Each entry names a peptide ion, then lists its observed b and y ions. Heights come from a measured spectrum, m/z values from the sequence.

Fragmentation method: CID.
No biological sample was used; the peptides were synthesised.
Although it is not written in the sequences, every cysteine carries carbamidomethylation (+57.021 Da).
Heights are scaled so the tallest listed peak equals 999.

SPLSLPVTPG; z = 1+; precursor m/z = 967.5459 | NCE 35
274.140 / 20 (y3)
298.176 / 90 (b3)
385.208 / 20 (b4)
470.261 / 619 (y5)
498.292 / 190 (b5)
583.345 / 50 (y6)
595.345 / 40 (b6)
694.413 / 170 (b7)
795.461 / 999 (b8)
880.514 / 60 (y9)
892.514 / 80 (b9)

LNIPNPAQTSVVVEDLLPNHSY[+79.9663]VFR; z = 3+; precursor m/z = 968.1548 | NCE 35
341.218 / 26 (b3)
550.240 / 51 (y8²⁺)
552.314 / 13 (b5)
606.782 / 13 (y9²⁺)
663.324 / 26 (y10²⁺)
664.285 / 13 (y4)
751.317 / 13 (y5)
834.893 / 13 (y13²⁺)
848.462 / 51 (b8)
884.427 / 26 (y14²⁺)
933.961 / 26 (y15²⁺)
977.477 / 13 (y16²⁺)
1028.001 / 90 (y17²⁺)
1099.472 / 103 (y8)
1127.549 / 26 (y19²⁺)
1176.075 / 410 (y20²⁺)
1212.556 / 13 (y9)
1233.097 / 103 (y21²⁺)
1234.679 / 26 (b12)
1281.623 / 999 (y22²⁺)
1338.165 / 38 (y23²⁺)

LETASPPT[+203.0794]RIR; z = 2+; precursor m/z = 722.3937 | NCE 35
243.134 / 20 (b2)
288.203 / 20 (y2)
344.182 / 30 (b3)
423.246 / 10 (y5²⁺)
444.304 / 20 (y3)
471.772 / 270 (y6²⁺)
502.251 / 10 (b5)
515.288 / 70 (y7²⁺)
550.807 / 40 (y8²⁺)
599.304 / 70 (b6)
601.330 / 999 (y9²⁺)
635.338 / 20 (b10²⁺)
665.852 / 50 (y10²⁺)
696.356 / 20 (b7)
845.484 / 30 (y5)
942.537 / 140 (y6)
1029.569 / 30 (y7)
1100.606 / 30 (y8)
1156.584 / 10 (b9)
1201.654 / 20 (y9)
1269.668 / 80 (b10)

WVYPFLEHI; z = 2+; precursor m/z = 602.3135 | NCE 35
269.161 / 50 (y2)
286.155 / 410 (b2)
329.682 / 10 (y5²⁺)
449.218 / 260 (b3)
459.740 / 160 (y7²⁺)
509.274 / 10 (y8²⁺)
511.287 / 20 (y4)
536.766 / 360 (b8²⁺)
546.271 / 50 (b4)
658.356 / 20 (y5)
755.409 / 599 (y6)
918.472 / 999 (y7)
1017.540 / 30 (y8)
1072.525 / 20 (b8)

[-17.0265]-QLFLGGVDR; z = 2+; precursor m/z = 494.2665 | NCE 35
175.119 / 40 (y1)
225.123 / 30 (b2)
290.146 / 260 (y2)
308.674 / 20 (y6²⁺)
372.192 / 160 (b3)
382.208 / 170 (y7²⁺)
389.214 / 90 (y3)
438.751 / 30 (y8²⁺)
446.236 / 200 (y4)
485.276 / 999 (b4)
503.257 / 739 (y5)
542.297 / 160 (b5)
599.319 / 70 (b6)
616.341 / 150 (y6)
698.387 / 230 (b7)
763.410 / 10 (y7)
813.414 / 20 (b8)

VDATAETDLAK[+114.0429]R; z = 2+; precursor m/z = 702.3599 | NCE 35
215.103 / 50 (b2)
286.140 / 80 (b3)
387.187 / 110 (b4)
417.257 / 430 (y2)
458.225 / 130 (b5)
473.751 / 60 (y7²⁺)
488.294 / 679 (y3)
509.270 / 60 (y8²⁺)
559.794 / 350 (y9²⁺)
587.267 / 280 (b6)
595.312 / 649 (y10²⁺)
601.378 / 460 (y4)
615.304 / 40 (b11²⁺)
652.826 / 150 (y11²⁺)
688.315 / 140 (b7)
716.405 / 539 (y5)
803.342 / 200 (b8)
817.453 / 969 (y6)
916.426 / 160 (b9)
946.495 / 999 (y7)
987.463 / 140 (b10)
1017.532 / 679 (y8)
1118.580 / 140 (y9)
1189.617 / 40 (y10)
1229.601 / 160 (b11)

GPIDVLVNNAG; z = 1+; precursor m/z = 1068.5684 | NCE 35
383.193 / 59 (b4)
474.231 / 39 (y5)
482.261 / 118 (b5)
587.315 / 137 (y6)
595.345 / 196 (b6)
686.383 / 78 (y7)
694.413 / 588 (b7)
801.410 / 59 (y8)
808.456 / 235 (b8)
922.499 / 313 (b9)
993.536 / 999 (b10)
1011.547 / 20 (y10)

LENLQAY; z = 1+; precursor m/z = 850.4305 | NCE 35
357.177 / 120 (b3)
381.177 / 120 (y3)
470.261 / 180 (b4)
494.261 / 40 (y4)
598.320 / 509 (b5)
608.304 / 70 (y5)
669.357 / 999 (b6)
737.346 / 10 (y6)

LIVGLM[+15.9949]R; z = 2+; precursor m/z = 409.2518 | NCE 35
175.119 / 10 (y1)
227.175 / 400 (b2)
296.168 / 150 (y5²⁺)
322.154 / 20 (y2)
326.244 / 90 (b3)
383.265 / 20 (b4)
435.238 / 30 (y3)
492.260 / 230 (y4)
496.349 / 20 (b5)
591.328 / 999 (y5)
643.385 / 10 (b6)
704.412 / 20 (y6)

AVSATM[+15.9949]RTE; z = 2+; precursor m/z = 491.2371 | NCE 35
148.060 / 28 (y1)
171.113 / 141 (b2)
249.108 / 56 (y2)
258.145 / 98 (b3)
276.626 / 42 (y4²⁺)
327.150 / 70 (y5²⁺)
329.182 / 70 (b4)
367.187 / 42 (b7²⁺)
405.209 / 155 (y3)
406.184 / 760 (y7²⁺)
417.711 / 352 (b8²⁺)
430.230 / 183 (b5)
455.719 / 225 (y8²⁺)
552.245 / 183 (y4)
577.265 / 56 (b6)
653.292 / 408 (y5)
724.329 / 169 (y6)
733.366 / 56 (b7)
811.361 / 999 (y7)
834.414 / 169 (b8)

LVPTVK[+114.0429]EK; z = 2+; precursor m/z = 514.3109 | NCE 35
213.160 / 50 (b2)
408.235 / 999 (y6²⁺)
457.769 / 10 (y7²⁺)
815.462 / 210 (y6)